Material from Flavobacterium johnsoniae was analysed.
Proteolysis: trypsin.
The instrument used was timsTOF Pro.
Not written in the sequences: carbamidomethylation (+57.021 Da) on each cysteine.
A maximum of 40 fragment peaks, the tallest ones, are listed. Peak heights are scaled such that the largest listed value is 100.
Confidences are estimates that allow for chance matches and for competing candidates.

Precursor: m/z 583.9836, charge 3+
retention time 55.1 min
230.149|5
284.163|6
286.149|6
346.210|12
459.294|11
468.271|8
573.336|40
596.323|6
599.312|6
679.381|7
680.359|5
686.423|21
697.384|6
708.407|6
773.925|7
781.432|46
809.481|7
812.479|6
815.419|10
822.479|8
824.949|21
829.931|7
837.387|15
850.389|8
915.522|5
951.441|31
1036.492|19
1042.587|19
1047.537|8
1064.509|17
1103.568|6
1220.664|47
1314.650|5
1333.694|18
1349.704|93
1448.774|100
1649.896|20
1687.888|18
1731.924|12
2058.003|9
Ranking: unknown
Precursor neutral mass: 1748.929 Da